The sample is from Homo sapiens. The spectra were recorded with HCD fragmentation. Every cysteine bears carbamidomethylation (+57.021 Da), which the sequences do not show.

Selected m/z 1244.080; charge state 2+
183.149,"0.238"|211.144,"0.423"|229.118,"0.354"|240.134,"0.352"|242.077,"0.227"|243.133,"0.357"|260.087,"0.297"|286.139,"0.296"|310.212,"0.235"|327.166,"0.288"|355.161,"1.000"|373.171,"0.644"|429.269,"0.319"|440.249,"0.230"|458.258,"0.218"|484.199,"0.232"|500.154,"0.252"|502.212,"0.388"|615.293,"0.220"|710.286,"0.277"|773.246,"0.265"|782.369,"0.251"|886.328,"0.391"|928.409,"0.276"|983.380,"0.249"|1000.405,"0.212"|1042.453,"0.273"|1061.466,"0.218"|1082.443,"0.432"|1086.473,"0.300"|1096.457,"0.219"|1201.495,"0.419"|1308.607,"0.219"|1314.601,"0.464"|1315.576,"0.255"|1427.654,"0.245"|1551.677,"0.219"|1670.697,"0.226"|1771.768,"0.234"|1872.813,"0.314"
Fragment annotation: b2 at 229.12, int DGS-H2O at 242.08, int DGS at 260.09, b3 at 286.14, int PLV at 310.21, b4-H2O at 355.16, b4 at 373.17, y4 at 429.27, int SHDC at 500.15, b6 at 615.29, y8 at 928.41, b10-H2O at 1042.45, y10 at 1086.47, y11 at 1201.50, y12 at 1314.60
Best hit: LDGSLETTNEILDSASHDCPLVT
Confidence: very likely
Alternative assignments: LDGSELTTNEILDSASHDCPLVT (long shot)
Mods: only the fixed ones
Elemental formula: C103H167N27O42S
Calculated mass: 2486.1483 Da
Matched intensity: 45%
Backbone bonds with an ion: 9 of 22
Source protein: WD repeat domain phosphoinositide-interacting protein 2 (WIPI2, Q9Y4P8)
Residues: 375-397
Order not fixed by the main ion series: L1-D2, L5-E6, T7-I11, S14-A15, S16-C19, P20-T23